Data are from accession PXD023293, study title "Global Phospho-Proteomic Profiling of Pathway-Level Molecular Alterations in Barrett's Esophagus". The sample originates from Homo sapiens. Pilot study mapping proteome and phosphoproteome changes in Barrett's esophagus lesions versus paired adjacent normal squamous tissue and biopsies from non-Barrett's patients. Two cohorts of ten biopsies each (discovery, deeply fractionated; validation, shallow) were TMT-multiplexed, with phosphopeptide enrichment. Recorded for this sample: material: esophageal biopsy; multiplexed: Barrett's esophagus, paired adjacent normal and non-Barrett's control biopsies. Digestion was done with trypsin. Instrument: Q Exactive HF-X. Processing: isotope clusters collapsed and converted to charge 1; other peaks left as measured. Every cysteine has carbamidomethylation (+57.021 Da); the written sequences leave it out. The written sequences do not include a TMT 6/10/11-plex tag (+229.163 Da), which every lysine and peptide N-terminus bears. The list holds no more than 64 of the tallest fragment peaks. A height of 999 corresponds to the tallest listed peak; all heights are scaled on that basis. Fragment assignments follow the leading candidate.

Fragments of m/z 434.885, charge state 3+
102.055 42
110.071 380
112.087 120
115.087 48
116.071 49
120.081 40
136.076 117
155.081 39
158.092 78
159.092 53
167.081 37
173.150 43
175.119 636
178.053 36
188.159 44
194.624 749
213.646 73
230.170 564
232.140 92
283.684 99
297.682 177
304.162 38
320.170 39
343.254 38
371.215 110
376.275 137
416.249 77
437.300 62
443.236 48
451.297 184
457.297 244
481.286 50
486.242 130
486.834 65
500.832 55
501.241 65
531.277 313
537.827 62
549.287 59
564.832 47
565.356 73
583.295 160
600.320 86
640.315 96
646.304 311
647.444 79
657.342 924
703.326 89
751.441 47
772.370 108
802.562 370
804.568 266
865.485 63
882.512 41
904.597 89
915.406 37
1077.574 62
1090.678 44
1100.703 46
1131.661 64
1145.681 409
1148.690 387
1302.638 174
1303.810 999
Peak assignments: 112.087 -> imm R-NH3; 158.092 -> y1-NH3+; 159.092 -> imm W; 175.119 -> y1+; 194.624 -> y3++; 230.170 -> cleaved tag; 320.170 -> y6-H2O++; 371.215 -> y3-NH3+; 416.249 -> b1+; 486.242 -> y4-NH3+; 531.277 -> b2+; 583.295 -> y5-NH3+; 600.320 -> y5+; 640.315 -> y6-NH3+; 646.304 -> b3+; 657.342 -> y6+; 703.326 -> b4+; 772.370 -> y7+; 915.406 -> b6+; 1302.638 -> parent+
Best match: WDN(+0.98)GPDGRR, probability 99%
PTMs: deamidation on N3 | Calculated monoisotopic mass: 1301.6316 Da | Matched intensity: 47% | Bond coverage: 6 of 8 | Source protein: Tubulin--tyrosine ligase-like protein 12 (TTLL12, Q14166) | Protein positions: 589-597 | Residues the ladder does not order: P5-D6, G7-R8